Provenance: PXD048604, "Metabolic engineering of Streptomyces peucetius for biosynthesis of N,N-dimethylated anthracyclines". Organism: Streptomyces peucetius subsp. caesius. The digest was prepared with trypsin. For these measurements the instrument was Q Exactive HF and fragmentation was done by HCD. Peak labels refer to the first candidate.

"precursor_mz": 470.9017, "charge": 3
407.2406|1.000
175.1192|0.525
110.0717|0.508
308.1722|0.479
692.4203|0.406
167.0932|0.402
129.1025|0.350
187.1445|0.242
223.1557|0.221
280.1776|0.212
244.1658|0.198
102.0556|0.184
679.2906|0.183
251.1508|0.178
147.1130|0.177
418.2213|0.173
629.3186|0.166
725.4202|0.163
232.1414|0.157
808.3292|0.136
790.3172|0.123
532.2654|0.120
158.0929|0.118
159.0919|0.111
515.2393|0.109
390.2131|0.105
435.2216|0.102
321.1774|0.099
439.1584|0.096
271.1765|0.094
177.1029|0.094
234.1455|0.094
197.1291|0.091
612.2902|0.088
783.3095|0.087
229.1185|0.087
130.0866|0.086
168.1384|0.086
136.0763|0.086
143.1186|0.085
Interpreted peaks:
147.1130  y1+
234.1455  y2+
321.1774  y3+
435.2216  y4+
679.2906  y6+
808.3292  y7+
308.1722  b2+
407.2406  b3+
129.1025  y1-H2O+
130.0866  y1-NH3+
790.3172  y7-H2O+
167.0932  a1+
280.1776  a2+
197.1291  internal-VP
229.1185  internal-VE
102.0556  imm E
110.0717  imm H
Interpretation: [+57.0215]-HLVPVEDENSSK
Match probability: 60%
Could also be: H[+57.0215]LVPVEDENSSK 15%; something else 25%